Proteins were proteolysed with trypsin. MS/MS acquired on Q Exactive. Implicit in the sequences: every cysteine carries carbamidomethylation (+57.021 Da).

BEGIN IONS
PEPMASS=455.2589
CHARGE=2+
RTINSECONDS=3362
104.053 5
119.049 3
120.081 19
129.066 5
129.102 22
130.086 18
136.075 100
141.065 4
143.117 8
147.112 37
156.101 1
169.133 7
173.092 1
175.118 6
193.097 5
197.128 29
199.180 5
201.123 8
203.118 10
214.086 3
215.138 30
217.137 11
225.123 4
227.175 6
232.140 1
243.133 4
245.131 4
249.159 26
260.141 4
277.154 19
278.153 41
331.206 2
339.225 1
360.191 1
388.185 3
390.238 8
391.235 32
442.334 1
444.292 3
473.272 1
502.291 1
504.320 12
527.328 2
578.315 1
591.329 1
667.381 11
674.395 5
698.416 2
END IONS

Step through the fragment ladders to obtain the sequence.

The precursor ion at m/z 455.2589 carries charge 2+, so its neutral mass is 908.503 Da.

y ions in order from the C-terminus, measured from water plus a proton (19.018):
y1 147.112: +128.094 = K
y2 278.153: +131.041 = M
y3 391.235: +113.082 = L/I
y4 504.320: +113.085 = L/I
y5 667.381: +163.061 = Y
The whole peptide (MH+) lies 242.13 above the last y ion, matching a gap (could be E + L/I, or K + N, in either order)

What the steps support is (242.13 Da)YLLMK; they leave the rest open. Leu and Ile weigh the same, so both are written L.

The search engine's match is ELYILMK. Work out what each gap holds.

- EL: calculated 242.127, observed 242.13
Its calculated mass is 908.504 Da, and the precursor gives 908.503.

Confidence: 99%
Annotated peaks: M immonium 104.05, y1-18 129.10, y1-17 130.09, Y immonium 136.08, y1 147.11, int IL-28 199.18, a2 215.14, int LM-28 217.14, b2-18 225.12, int IL 227.18, b2 243.13, int LM 245.13, int LY-28 249.16, y2-18 260.14, int LY 277.15, y2 278.15, b3-18 388.19, int LYI 390.24, y3 391.24, y4 504.32, y5 667.38